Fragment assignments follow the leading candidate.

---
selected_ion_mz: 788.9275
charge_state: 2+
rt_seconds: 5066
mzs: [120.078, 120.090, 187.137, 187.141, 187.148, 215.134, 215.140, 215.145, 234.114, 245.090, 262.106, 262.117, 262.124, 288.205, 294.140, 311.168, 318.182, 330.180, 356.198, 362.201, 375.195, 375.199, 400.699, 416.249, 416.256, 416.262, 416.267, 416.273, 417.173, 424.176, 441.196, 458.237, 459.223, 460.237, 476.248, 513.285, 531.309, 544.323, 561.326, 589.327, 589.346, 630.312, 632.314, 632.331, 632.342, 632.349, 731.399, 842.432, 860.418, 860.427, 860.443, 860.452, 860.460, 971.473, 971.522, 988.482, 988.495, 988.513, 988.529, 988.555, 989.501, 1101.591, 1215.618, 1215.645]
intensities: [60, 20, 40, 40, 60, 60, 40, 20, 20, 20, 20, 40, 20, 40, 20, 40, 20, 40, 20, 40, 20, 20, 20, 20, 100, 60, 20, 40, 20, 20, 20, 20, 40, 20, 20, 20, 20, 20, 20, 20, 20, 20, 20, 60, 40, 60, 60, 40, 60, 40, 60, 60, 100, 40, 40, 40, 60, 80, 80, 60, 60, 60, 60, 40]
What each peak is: y2 +IR = 288.205 | y3 +Q = 416.262 | y5 +TD = 632.331 | y6 +V = 731.399 | y7 +E = 860.443 | y8 +Q = 988.513 | y9 +L = 1101.591 | y10 +N = 1215.645 | b2 +TL = 215.140 | b3 +F = 362.201 | b4 +N = 476.248 | b5 +L = 589.327 | y4-H2O = 513.285 | y7-H2O = 842.432 | y8-NH3 = 971.473 | b4-H2O = 458.237 | b4-NH3 = 459.223 | a2 = 187.141 | int LFN = 375.199
Peptide call: TLFNLQEVTDQIR
Assignment confidence: 0.99
Formula: C69H113N19O23
Theoretical neutral mass: 1575.8257 Da
Precursor error: +9.4 ppm
Matched intensity: 32%
Bond coverage: 9 of 12
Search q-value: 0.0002
Residues the ladder does not order: T1-L2, T9-D10, I12-R13

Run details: The specimen is from Chlamydomonas reinhardtii. Digested with trypsin. Acquisition was done on TripleTOF 5600.